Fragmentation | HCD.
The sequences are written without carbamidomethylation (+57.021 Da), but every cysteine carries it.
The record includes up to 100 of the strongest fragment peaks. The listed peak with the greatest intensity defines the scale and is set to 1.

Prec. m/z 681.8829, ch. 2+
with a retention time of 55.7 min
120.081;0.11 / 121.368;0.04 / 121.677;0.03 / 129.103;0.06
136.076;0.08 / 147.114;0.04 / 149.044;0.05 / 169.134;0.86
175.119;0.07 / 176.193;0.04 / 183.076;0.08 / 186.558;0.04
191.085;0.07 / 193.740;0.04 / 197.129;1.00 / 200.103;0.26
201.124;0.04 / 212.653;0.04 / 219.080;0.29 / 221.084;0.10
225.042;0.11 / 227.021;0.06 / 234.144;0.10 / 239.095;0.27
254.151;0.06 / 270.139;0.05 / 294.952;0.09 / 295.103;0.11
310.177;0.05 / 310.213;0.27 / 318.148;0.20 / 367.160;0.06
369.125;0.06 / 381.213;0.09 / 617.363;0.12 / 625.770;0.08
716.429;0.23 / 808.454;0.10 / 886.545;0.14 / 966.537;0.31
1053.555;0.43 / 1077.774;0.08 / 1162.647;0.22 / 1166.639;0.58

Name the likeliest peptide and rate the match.
PVLSSALNSIFSK
Assignment confidence: 99%

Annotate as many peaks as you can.
imm(F) (120.081) | y1-H2O (129.103) | y1 (147.114) | a2 (169.134) | b2 (197.129) | int. LS (201.124) | y2 (234.144) | b3 (310.213) | y3 (381.213) | y7 (808.454) | y9 (966.537) | y10 (1053.555) | y11 (1166.639)

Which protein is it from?
Urea transporter 2 (SLC14A2, Q15849), residues 218 to 230.

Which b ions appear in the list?
b2 and b3.

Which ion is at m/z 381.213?
m/z 381.213: y3, the last 3 residues (FSK), charge 1+.